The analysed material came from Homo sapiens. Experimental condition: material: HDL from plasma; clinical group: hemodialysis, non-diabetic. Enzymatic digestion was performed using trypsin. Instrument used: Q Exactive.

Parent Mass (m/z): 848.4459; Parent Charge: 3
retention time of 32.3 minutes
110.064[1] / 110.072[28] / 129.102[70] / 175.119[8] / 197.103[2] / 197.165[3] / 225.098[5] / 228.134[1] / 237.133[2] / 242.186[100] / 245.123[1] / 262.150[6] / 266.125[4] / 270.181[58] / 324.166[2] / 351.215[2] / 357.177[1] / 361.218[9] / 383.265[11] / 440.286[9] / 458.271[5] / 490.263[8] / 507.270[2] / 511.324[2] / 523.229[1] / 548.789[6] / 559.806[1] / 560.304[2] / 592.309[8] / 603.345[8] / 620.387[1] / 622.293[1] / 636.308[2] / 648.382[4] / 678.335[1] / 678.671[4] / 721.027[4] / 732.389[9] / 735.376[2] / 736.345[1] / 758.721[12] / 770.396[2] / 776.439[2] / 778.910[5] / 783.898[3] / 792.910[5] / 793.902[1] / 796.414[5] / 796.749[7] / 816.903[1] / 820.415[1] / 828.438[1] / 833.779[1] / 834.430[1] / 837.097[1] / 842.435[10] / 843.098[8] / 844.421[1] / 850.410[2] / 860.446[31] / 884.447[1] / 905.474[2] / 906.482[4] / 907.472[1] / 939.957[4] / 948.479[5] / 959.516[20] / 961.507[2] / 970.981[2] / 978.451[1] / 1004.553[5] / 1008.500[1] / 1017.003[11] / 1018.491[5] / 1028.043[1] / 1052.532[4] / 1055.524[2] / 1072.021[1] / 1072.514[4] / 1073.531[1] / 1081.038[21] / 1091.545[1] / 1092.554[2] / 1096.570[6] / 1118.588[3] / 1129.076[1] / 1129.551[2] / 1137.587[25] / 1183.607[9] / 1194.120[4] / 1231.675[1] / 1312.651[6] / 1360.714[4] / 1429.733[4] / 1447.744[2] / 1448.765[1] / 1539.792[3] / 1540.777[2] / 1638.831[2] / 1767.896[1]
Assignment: [Carbamidomethyl]-VILGAHQEVNLESHVQEIEVSR
Probability: 80%
Also possible: something else (20%)
Fragment ions: 110.07 [Imm-H], 129.10 [a1+], 175.12 [y1+], 197.10 [internal SH-CO], 225.10 [internal SH], 228.13 [internal NL], 237.13 [internal HV], 242.19 [a2+], 245.12 [y2-NH3+], 262.15 [y2+], 266.13 [internal HQ], 270.18 [b2+], 324.17 [internal SHV], 357.18 [internal QEV], 361.22 [y3+], 383.27 [b3+], 440.29 [b4+], 490.26 [y4+], 511.32 [b5+], 548.79 [y9++], 559.81 [b10++], 560.30 [b10++ isotope], 592.31 [y10++], 603.35 [y5+], 620.39 [a6+], 648.38 [b6+], 721.03 [y19+++], 732.39 [y6+], 758.72 [y20+++], 770.40 [y13++], 776.44 [b7+], 783.90 [b14-H2O++], 792.91 [b14++], 796.41 [y21+++], 796.75 [y21+++ isotope], 842.44 [b15++], 860.45 [y7+], 884.45 [y15++], 905.47 [b8+], 906.48 [b16++], 939.96 [y16-NH3++], 948.48 [y16++], 959.52 [y8+], 970.98 [b17++], 1004.55 [b9+], 1008.50 [y17-NH3++], 1017.00 [y17++], 1052.53 [y18++], 1072.02 [y19-H2O++], 1072.51 [y19-NH3++], 1081.04 [y19++], 1096.57 [y9+], 1118.59 [b10+], 1129.08 [y20-NH3++], 1137.59 [y20++], 1183.61 [y10+], 1194.12 [y21++], 1231.68 [b11+], 1312.65 [y11+], 1360.71 [b12+], 1429.73 [b13-H2O+], 1447.74 [b13+], 1539.79 [y13+], 1638.83 [y14+], 1767.90 [y15+]